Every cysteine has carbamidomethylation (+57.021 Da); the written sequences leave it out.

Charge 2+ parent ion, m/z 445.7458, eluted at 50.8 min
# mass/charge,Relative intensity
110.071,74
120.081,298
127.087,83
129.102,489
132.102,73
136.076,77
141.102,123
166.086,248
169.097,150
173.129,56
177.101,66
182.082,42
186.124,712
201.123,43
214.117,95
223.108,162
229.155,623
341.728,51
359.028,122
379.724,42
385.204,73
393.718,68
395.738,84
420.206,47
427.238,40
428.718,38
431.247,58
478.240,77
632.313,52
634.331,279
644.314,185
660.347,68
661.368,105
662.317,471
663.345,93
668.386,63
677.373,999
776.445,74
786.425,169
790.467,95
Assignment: NVGRLQGF - confident, 99%
PTMs: none; Theoretical neutral mass: 889.4770 Da; Bond coverage: 5 of 7; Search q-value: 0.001; Protein match: Triple functional domain protein (TRIO, O75962); Taxon: Homo sapiens; Peptide ends: one end was not made by the enzyme; Residues whose order the peaks leave open: G3-R4, L5-Q6
Peak labels:
ion	m/z
imm(F)	120.081
y1	166.086
a2	186.124
b2	214.117
y2	223.108
b4	427.238
y6-17	660.347
b6	668.386
y6	677.373
y7	776.445

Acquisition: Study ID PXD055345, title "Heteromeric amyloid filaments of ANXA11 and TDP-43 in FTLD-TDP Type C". The sample was taken from Homo sapiens. The sample: material: prefrontal cortex, sarkosyl-insoluble filament extract; clinical group: FTLD-TDP type C; extract: sarkosyl-insoluble, chymotrypsin digest; fraction: 3. Digestion protease: chymotrypsin. Run on Q Exactive Plus, fragmented with HCD.